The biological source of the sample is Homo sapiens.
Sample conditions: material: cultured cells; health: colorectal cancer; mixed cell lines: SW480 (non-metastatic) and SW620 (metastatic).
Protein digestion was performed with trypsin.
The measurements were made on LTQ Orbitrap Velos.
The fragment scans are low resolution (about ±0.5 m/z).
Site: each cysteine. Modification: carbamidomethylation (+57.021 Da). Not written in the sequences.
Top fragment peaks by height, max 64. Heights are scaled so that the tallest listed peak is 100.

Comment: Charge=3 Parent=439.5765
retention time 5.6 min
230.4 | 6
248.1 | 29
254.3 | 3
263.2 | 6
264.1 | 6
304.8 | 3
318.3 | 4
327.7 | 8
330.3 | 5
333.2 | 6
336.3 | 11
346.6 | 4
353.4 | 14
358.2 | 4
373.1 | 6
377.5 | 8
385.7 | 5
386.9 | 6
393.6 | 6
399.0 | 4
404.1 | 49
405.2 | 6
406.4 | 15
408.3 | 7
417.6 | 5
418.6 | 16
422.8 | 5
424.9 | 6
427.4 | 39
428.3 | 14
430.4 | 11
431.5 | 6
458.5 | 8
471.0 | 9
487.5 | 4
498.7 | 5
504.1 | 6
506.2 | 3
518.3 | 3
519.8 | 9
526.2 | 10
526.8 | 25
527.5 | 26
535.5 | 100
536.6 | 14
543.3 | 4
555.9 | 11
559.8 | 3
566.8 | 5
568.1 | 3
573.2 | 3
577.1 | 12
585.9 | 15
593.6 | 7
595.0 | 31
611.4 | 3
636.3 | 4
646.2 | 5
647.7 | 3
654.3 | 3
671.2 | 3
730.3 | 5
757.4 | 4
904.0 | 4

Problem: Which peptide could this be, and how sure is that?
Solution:
#1 KKREEPTAETK | probable

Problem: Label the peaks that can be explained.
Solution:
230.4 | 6 [n/a]
248.1 | 29 [y2]
254.3 | 3 [n/a]
263.2 | 6 [n/a]
264.1 | 6 [n/a]
304.8 | 3 [n/a]
318.3 | 4 [n/a]
327.7 | 8 [b5-NH3²⁺ or b5-H2O²⁺]
330.3 | 5 [n/a]
333.2 | 6 [n/a]
336.3 | 11 [b5²⁺]
346.6 | 4 [n/a]
353.4 | 14 [n/a]
358.2 | 4 [n/a]
373.1 | 6 [n/a]
377.5 | 8 [n/a]
385.7 | 5 [n/a]
386.9 | 6 [n/a]
393.6 | 6 [n/a]
399.0 | 4 [n/a]
404.1 | 49 [n/a]
405.2 | 6 [n/a]
406.4 | 15 [n/a]
408.3 | 7 [n/a]
417.6 | 5 [n/a]
418.6 | 16 [n/a]
422.8 | 5 [n/a]
424.9 | 6 [n/a]
427.4 | 39 [n/a]
428.3 | 14 [n/a]
430.4 | 11 [n/a]
431.5 | 6 [n/a]
458.5 | 8 [n/a]
471.0 | 9 [b8²⁺]
487.5 | 4 [n/a]
498.7 | 5 [n/a]
504.1 | 6 [n/a]
506.2 | 3 [n/a]
518.3 | 3 [n/a]
519.8 | 9 [n/a]
526.2 | 10 [n/a]
526.8 | 25 [n/a]
527.5 | 26 [n/a]
535.5 | 100 [b9²⁺]
536.6 | 14 [n/a]
543.3 | 4 [n/a]
555.9 | 11 [n/a]
559.8 | 3 [n/a]
566.8 | 5 [n/a]
568.1 | 3 [n/a]
573.2 | 3 [n/a]
577.1 | 12 [b10-H2O²⁺]
585.9 | 15 [b10²⁺ or y10-H2O²⁺]
593.6 | 7 [n/a]
595.0 | 31 [y10²⁺]
611.4 | 3 [n/a]
636.3 | 4 [n/a]
646.2 | 5 [n/a]
647.7 | 3 [n/a]
654.3 | 3 [n/a]
671.2 | 3 [b5]
730.3 | 5 [n/a]
757.4 | 4 [n/a]
904.0 | 4 [n/a]

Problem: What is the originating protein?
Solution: tRNA (adenine(58)-N(1))-methyltransferase non-catalytic subunit TRM6 (TRMT6, Q9UJA5), residues 78 to 88.

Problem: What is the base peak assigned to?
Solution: m/z 535.5: b9²⁺, the first 9 residues (KKREEPTAE), charge 2+.

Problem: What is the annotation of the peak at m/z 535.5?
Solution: The peak at m/z 535.5 comes from b9²⁺, that is, the first 9 residues (KKREEPTAE), charge 2+.

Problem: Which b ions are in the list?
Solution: b5, b8 and b9.